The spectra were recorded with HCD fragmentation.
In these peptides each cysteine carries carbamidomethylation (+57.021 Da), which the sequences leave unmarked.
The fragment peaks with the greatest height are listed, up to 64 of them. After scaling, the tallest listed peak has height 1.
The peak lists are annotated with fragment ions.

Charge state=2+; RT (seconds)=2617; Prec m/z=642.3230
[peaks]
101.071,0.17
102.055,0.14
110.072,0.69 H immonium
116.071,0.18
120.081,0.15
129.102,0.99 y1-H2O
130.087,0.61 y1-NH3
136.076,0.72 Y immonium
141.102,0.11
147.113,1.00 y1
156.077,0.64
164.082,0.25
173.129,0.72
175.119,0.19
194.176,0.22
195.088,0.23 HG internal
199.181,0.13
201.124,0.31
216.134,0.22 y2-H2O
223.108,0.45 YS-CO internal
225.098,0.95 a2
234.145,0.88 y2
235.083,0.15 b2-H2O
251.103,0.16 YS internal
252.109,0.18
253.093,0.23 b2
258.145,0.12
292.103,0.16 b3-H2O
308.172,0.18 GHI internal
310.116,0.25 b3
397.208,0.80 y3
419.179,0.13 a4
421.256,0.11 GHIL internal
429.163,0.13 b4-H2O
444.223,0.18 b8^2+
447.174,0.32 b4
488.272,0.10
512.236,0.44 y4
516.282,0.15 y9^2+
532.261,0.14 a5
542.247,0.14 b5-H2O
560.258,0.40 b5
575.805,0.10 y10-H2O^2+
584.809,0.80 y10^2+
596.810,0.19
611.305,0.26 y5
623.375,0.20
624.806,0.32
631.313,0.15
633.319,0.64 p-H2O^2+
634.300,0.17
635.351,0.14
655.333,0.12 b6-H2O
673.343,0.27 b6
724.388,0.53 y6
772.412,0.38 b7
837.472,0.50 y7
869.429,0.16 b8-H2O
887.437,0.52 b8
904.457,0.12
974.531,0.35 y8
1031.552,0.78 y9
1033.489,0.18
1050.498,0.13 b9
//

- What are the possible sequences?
  N(+0.98)HGHILVDYSK (99%)

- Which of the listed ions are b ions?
  b2, b3, b4, b5, b6, b7, b8 and b9.